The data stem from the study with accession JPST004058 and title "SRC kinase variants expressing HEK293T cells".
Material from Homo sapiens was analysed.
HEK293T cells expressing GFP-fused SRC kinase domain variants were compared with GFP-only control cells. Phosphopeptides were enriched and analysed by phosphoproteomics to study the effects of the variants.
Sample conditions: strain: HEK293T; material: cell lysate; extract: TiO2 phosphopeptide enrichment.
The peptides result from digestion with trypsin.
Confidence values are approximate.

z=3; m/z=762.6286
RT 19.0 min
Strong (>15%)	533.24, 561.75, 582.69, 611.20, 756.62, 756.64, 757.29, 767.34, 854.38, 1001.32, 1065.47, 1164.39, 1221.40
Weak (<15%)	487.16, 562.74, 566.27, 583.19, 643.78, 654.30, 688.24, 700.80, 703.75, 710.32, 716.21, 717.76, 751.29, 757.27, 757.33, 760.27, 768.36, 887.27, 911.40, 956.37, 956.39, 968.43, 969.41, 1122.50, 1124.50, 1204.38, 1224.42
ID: NM(ox)GGPY(ph)GGGNYGPGGSGGSGGYGGR
Confidence: 99%
Modifications: oxidation on M2 and phosphorylation on Y6; Calculated mass: 2284.8593 Da; Intensity explained: 68%; Bond coverage: 12 of 24; Order not fixed by the main ion series: N1-Y6, G18-S19, G20-R25
Fragment matches: 533.24 -> y13++ | 561.75 -> y14++ | 767.34 -> y9 | 1164.39 -> b11 | 1065.47 -> y13 | 1221.40 -> b12 | 1001.32 -> b10 | 854.38 -> y10 | 756.62 -> precursor-H2O+++ | 710.32 -> y8 | 1122.50 -> y14 | 911.40 -> y11 | 968.43 -> y12 | 566.27 -> y6 | 757.33 -> y18++ | 887.27 -> b9 | 716.21 -> b6 | 1204.38 -> b12-NH3